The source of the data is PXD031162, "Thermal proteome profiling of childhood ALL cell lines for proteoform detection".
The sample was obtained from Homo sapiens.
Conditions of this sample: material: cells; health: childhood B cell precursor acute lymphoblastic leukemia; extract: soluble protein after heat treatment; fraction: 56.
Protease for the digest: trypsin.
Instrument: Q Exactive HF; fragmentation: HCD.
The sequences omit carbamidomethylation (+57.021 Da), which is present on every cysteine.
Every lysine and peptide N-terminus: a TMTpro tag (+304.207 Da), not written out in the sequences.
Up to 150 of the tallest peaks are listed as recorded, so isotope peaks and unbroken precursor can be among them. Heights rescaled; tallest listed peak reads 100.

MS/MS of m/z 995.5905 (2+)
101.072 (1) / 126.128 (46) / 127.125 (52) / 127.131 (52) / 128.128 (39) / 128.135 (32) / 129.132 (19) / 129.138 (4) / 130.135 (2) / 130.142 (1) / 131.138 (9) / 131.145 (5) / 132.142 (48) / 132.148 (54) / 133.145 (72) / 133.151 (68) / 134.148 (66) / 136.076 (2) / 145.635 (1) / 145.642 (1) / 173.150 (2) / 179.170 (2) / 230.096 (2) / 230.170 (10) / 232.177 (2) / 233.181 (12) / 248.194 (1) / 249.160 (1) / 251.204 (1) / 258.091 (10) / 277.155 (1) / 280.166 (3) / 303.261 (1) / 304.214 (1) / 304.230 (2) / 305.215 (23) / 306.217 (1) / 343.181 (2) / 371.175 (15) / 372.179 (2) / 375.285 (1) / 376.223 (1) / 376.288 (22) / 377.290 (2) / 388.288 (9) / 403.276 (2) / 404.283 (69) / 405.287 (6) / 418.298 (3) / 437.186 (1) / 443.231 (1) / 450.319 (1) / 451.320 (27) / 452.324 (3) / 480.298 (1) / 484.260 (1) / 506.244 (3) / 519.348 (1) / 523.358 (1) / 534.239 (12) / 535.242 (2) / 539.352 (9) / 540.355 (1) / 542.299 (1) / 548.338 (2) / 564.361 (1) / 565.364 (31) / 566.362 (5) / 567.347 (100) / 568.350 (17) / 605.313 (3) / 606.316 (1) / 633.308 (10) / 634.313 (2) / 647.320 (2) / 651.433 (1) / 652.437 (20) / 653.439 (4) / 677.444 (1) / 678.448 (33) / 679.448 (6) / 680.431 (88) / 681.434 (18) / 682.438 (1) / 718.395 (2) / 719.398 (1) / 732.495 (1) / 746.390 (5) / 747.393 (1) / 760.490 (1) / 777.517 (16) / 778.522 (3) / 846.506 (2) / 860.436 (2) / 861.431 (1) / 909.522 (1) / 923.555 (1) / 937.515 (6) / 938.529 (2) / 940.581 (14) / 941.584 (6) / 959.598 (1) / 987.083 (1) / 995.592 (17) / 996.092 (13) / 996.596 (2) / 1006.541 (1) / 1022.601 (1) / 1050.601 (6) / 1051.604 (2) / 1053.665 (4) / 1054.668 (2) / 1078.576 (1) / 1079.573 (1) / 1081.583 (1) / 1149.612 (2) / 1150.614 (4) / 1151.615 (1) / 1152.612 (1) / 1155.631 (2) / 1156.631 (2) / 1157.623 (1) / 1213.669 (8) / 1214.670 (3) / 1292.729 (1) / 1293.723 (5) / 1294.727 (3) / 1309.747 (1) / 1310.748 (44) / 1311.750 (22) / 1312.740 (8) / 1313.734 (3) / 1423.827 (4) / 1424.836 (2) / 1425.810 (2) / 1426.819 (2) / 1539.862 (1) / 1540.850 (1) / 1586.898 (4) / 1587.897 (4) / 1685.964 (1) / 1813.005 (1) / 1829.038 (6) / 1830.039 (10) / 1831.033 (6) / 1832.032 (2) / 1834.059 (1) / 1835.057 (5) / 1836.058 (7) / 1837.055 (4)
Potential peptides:
* VYIPCIYVLNK (secure)
Mods: only the fixed ones | Chemical formula: C82[13C]14H154N16[15N]4O22S | Theoretical neutral mass: 1989.1618 Da | Bonds covered: 9 of 10 | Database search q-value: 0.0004 | Protein's organism: Homo sapiens | Neutral mass: 1989.166 Da | Order not fixed by the main ion series: P4-C5
Annotated peaks: 126.13 reporter ion, 127.13 reporter ion, 127.13 reporter ion, 128.13 reporter ion, 128.14 reporter ion, 129.13 reporter ion, 129.14 reporter ion, 130.14 reporter ion, 130.14 reporter ion, 131.14 reporter ion, 131.15 reporter ion, 132.14 reporter ion, 132.15 reporter ion, 133.15 reporter ion, 133.15 reporter ion, 134.15 reporter ion, 136.08 imm. Y, 230.10 int(PC-28), 249.16 int(YI-28), 258.09 int(PC), 277.16 int(YI), 305.22 tag ion, 306.22 tag ion isotope, 371.18 int(IPC), 372.18 int(IPC) isotope, 376.22 int(IYV), 376.29 a1, 377.29 a1 isotope, 404.28 b1, 405.29 b1 isotope, 437.19 int(CIY), 451.32 y1, 452.32 y1 isotope, 484.26 int(IPCI), 534.24 int(YIPC), 535.24 int(YIPC) isotope, 539.35 a2, 540.36 a2 isotope, 548.34 y2-17, 565.36 y2, 566.36 y2 isotope, 567.35 b2, 568.35 b2 isotope, 633.31 int(PCIYV), 634.31 int(PCIYV) isotope, 652.44 a3, 653.44 a3 isotope, 678.45 y3, 679.45 y3 isotope, 680.43 b3, 681.43 b3 isotope, 682.44 b3 2nd isotope, 746.39 int(PCIYVL), 747.39 int(PCIYVL) isotope, 760.49 y4-17, 777.52 y4, 778.52 y4 isotope, 909.52 a5, 923.56 y5-17, 937.52 b5, 940.58 y5, 941.58 y5 isotope, 987.08 parent-17(2+), 995.59 parent(2+), 996.09 parent(2+) isotope, 996.60 parent(2+) 2nd isotope, 1022.60 a6, 1050.60 b6, 1051.60 b6 isotope, 1053.67 y6, 1054.67 y6 isotope, 1213.67 b7, 1214.67 b7 isotope, 1293.72 y8-17, 1294.73 y8-17 isotope, 1310.75 y8, 1311.75 y8 isotope, 1423.83 y9, 1424.84 y9 isotope, 1425.81 b9, 1426.82 b9 isotope, 1539.86 b10, 1586.90 y10, 1587.90 y10 isotope